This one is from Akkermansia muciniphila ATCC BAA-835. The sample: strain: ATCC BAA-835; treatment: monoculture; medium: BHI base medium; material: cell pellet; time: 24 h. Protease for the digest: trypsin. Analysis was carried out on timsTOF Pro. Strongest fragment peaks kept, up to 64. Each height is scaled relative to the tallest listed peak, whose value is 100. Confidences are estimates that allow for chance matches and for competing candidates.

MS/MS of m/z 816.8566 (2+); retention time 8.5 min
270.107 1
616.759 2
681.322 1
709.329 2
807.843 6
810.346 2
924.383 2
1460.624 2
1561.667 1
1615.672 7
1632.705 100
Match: ATDINGHNGDC[Carbamidomethyl]TVMK [0.90]
Mods: carbamidomethylation on C11
Chemical formula: C64H105N21O25S2
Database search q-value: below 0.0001
Organism: Akkermansia muciniphila
Stretches of unproven order: D3-I4, N5-H7, G9-K15
Matched peaks: 810.346 is y7, 924.383 is y8, 616.759 is y11(2+), 1460.624 is y13, 1561.667 is y14, 709.329 is b7, 270.107 is b3-H2O, 807.843 is parent-H2O(2+), 1632.705 is parent